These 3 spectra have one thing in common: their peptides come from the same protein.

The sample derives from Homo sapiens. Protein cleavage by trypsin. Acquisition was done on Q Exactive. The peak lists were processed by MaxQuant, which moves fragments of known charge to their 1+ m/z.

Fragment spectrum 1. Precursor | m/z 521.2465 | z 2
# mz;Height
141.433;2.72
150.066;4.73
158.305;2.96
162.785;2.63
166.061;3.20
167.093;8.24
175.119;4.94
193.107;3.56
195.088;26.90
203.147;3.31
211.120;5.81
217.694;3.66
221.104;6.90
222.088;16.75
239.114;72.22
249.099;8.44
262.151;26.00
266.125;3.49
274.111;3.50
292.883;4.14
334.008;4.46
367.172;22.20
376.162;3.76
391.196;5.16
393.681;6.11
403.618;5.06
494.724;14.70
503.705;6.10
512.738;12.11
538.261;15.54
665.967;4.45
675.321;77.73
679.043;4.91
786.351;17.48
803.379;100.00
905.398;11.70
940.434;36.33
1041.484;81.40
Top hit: THQHFESR
P(correct): 99%
Not ruled out: -
Peak annotations: 175.119 [y1+], 211.120 [a2+], 221.104 [b2-H2O+], 239.114 [b2+], 262.151 [y2+], 266.125 [internal-HQ], 367.172 [b3+], 391.196 [y3+], 393.681 [y6-NH3++], 512.738 [p-NH3++], 538.261 [y4+], 675.321 [y5+], 786.351 [y6-NH3+], 803.379 [y6+], 940.434 [y7+], 1041.484 [p+]

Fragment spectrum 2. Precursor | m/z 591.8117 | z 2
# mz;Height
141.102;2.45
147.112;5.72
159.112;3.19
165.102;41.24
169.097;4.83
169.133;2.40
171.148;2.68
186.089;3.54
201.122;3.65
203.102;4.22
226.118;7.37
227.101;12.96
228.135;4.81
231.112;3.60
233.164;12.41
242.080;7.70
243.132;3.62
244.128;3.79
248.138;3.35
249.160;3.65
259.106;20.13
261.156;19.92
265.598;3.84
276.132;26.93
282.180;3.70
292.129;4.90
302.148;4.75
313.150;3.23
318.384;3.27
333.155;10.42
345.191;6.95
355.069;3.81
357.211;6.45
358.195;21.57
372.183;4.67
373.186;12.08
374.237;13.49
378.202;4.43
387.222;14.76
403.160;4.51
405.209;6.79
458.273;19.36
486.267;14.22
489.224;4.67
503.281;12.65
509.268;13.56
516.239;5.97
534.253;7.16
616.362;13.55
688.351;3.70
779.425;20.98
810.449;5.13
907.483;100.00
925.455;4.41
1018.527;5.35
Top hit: FQGAYLEINK
P(correct): 99%
Not ruled out: -
Peak annotations: 147.112 [y1+], 228.135 [internal-IN], 243.132 [internal-LE], 244.128 [y2-NH3+], 248.138 [a2+], 259.106 [b2-NH3+], 261.156 [y2+], 276.132 [b2+], 292.129 [internal-GAY], 333.155 [b3+], 357.211 [y3-NH3+], 374.237 [y3+], 405.209 [internal-GAYL], 503.281 [y4+], 509.268 [y9-H2O++], 616.362 [y5+], 779.425 [y6+], 907.483 [y8+]

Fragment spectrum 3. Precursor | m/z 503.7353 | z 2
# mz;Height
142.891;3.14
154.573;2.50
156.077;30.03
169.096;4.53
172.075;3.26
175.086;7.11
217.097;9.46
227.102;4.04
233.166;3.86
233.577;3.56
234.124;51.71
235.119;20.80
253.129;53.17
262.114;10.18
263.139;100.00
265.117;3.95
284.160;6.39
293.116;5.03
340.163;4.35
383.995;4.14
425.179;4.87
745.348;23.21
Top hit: NFYELSPH
P(correct): 98%
Not ruled out: -
Peak annotations: 156.077 [y1+], 234.124 [a2+], 235.119 [y2-H2O+], 253.129 [y2+], 262.114 [b2+], 340.163 [y3+], 425.179 [b3+], 745.348 [y6+]

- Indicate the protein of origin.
  Unconventional myosin-Ib (MYO1B, O43795).

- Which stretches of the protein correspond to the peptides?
  NFYELSPH (76-83), THQHFESR (485-492), FQGAYLEINK (963-972).

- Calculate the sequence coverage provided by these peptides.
  covered=26; length=1136 residues; coverage=2%